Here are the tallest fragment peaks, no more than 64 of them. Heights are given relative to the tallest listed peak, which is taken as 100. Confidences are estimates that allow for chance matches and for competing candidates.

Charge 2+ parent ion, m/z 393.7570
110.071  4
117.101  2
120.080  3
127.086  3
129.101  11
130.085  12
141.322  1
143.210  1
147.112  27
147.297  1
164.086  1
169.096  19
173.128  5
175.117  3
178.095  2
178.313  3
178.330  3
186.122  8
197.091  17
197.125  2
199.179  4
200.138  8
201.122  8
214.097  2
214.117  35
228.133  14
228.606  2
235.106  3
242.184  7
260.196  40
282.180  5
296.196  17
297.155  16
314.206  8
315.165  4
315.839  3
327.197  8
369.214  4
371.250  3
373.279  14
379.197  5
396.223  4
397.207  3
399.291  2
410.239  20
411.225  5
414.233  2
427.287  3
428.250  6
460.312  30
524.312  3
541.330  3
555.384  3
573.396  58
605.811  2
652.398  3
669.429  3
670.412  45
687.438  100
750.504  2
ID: VNLSILK
Assignment confidence: 0.99
Modified residues: none | Precursor mass error: -2.1 ppm | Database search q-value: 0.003 | Residues the ladder does not order: none
Marked peaks:
687.438: y6
573.396: y5
670.412: y6-NH3
260.196: y2
214.117: b2
460.312: y4
147.112: y1
197.091: b2-NH3
296.196: int(LSI-H2O)
297.155: int(NLS-H2O)
373.279: y3
228.133: int(NL)
130.085: y1-NH3
129.101: y1-H2O
201.122: int(LS)
314.206: int(LSI)
186.122: a2
327.197: b3
200.138: int(NL-CO)
242.184: y2-H2O
428.250: int(NLSI)
173.128: int(LS-CO)
315.165: int(NLS)
396.223: b4-H2O
397.207: b4-NH3
669.429: y6-H2O
427.287: int(LSIL)
555.384: y5-H2O
414.233: b4

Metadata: The study covers Yarrowia lipolytica and Rhodotorula toruloides. Sample conditions: strain: IFO0880; material: cells; method: label-free data-dependent acquisition, Orbitrap Fusion Lumos. enzyme=trypsin. The experiment used HCD for fragmentation.